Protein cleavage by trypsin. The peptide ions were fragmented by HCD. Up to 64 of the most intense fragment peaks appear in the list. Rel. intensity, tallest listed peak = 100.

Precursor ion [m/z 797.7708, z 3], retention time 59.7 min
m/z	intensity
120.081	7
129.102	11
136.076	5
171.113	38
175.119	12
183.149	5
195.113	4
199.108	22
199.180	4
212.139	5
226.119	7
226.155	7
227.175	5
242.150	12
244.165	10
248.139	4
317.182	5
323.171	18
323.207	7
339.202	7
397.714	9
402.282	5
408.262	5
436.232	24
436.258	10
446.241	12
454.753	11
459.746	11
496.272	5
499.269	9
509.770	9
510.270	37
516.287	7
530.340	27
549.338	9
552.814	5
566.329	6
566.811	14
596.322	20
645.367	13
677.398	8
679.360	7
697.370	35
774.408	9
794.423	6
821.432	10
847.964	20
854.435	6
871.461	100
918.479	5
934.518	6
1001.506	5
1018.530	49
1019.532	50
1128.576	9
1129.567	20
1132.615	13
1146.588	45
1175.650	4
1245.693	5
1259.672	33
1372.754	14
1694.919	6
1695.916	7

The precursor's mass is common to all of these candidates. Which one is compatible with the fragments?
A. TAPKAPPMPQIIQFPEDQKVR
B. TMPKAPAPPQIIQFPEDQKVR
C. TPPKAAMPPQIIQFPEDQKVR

C
Counting the matched b and y ions gives 21 for A, 23 for B and 25 for C.

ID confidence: 99%
Fragment assignments:
| m/z | ion |
|---|---|
| 120.081 | immonium F |
| 171.113 | a2 |
| 175.119 | y1 |
| 195.113 | int. PP |
| 199.108 | b2 |
| 199.180 | int. II-CO |
| 226.119 | int. PQ |
| 226.155 | int. PK |
| 227.175 | int. II |
| 242.150 | int. QI |
| 323.171 | int. PPQ |
| 323.207 | int. PPK |
| 339.202 | int. PQI |
| 397.714 | b8²⁺ |
| 402.282 | y3 |
| 436.232 | y7²⁺ |
| 446.241 | b9²⁺ |
| 499.269 | int. PKAAM |
| 509.770 | y8²⁺ |
| 510.270 | b10²⁺ |
| 530.340 | y4 |
| 549.338 | int. PPQII |
| 566.329 | b6 |
| 566.811 | b11²⁺ |
| 596.322 | int. PPKAAM |
| 645.367 | y5 |
| 677.398 | int. PPQIIQ |
| 679.360 | b7-H2O |
| 697.370 | b7 |
| 774.408 | y6 |
| 794.423 | b8 |
| 847.964 | y14²⁺ |
| 854.435 | y7-NH3 |
| 871.461 | y7 |
| 1018.530 | y8 |
| 1019.532 | b10 |
| 1128.576 | y9-H2O |
| 1129.567 | y9-NH3 |
| 1132.615 | b11 |
| 1146.588 | y9 |
| 1245.693 | b12 |
| 1259.672 | y10 |
| 1372.754 | y11 |
| 1694.919 | y14 |
| 1695.916 | y14 13C |